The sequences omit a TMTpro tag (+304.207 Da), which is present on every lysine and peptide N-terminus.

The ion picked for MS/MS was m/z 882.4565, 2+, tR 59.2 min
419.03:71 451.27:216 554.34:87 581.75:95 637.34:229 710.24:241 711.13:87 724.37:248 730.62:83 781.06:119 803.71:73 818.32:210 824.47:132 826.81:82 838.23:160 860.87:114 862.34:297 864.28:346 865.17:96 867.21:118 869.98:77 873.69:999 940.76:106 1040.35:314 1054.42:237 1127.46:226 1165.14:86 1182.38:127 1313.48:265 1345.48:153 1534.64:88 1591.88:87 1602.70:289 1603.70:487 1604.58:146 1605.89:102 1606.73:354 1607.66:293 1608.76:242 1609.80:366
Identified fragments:
mz,ion
451.27,y1 +K
637.34,y3 +GE
724.37,y4 +S
1054.42,y7 +NSE
1182.38,y8 +Q
1345.48,y9 +Y
419.03,b1 +N
710.24,b3 +YQ
824.47,b4 +N
1040.35,b6 +SE
1127.46,b7 +S
1313.48,b9 +GE
554.34,a2
873.69,prec-H2O^2
711.13,b3+i
Interpretation: NYQNSESGEK (very strong, 99%)
Modified residues: only the fixed ones; Calculated mass: 1762.8983 Da; Precursor error: +0.1 ppm; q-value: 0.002; From protein: Y-box-binding protein 1 (YBX1, P67809); Residues: 161-170; Taxon: Homo sapiens; Neutral mass: 1762.898 Da; Specificity: one end was not made by the enzyme; Residues whose order the peaks leave open: S5-E6, G8-E9

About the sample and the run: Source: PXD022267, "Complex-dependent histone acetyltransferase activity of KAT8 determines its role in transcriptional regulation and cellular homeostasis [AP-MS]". The sample originates from Homo sapiens. Recorded for this sample: strain: THP-1; material: cells, anti-FLAG immunoprecipitate; treatment: anti-FLAG pull-down; mixed bait: parental, FLAG-KANSL2, FLAG-KANSL3, FLAG-KAT8. The proteins were cleaved with trypsin. Fragmentation was carried out by CID, with Orbitrap Fusion Lumos as the instrument. MS2 resolution: low (0.5 m/z tolerance).